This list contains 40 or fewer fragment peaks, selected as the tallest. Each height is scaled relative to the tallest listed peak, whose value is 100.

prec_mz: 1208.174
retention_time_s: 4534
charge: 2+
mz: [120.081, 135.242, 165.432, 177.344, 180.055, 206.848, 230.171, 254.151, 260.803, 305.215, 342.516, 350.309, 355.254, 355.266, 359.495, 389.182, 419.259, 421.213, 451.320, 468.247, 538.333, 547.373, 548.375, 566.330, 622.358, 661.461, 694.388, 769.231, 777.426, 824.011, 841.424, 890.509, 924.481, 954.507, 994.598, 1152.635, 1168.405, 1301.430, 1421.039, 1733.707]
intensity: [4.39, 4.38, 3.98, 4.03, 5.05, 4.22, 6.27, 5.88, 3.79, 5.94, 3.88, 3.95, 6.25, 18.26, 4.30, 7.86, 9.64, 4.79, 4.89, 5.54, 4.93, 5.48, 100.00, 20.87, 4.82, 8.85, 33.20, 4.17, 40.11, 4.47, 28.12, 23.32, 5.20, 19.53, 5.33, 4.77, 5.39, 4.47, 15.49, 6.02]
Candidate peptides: {"[TMTpro]-NFQM[Oxidation]IPGVVDGEFLPK[TMTpro]": "very strong"}
Elemental formula: C99[13C]14H177N21[15N]4O30S
Theoretical neutral mass: 2414.3165 Da
Bond coverage: 9 of 15
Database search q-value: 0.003
Organism: Mus musculus
Measured neutral mass: 2414.333 Da
Order taken from the database: P6-D10, G11-F13
Explained peaks:
imm. F: 120.081
internal-PGV: 254.151
tag ion: 305.215
b1: 419.259
y1: 451.320
internal-PGVVD: 468.247
a2: 538.333
y2: 548.375
b2: 566.330
y3: 661.461
b3: 694.388
b4-CH4SO: 777.426
b4: 841.424
b5-CH4SO: 890.509
b5: 954.507
y6: 994.598

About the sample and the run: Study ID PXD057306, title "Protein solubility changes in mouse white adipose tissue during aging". The sample comes from Mus musculus. The study examines how protein solubility (the insoluble proteome) changes in mouse white adipose tissue with aging. Soluble and insoluble tissue fractions were labeled with 18-plex TMT, pooled into one mix, and analyzed as a series of basic pH reverse phase fractions. Recorded for this sample: run type: fraction series; material: white adipose tissue; fraction: basic pH reverse phase fraction 40. The protease here was trypsin. Spectra were recorded on Q Exactive HF using HCD fragmentation.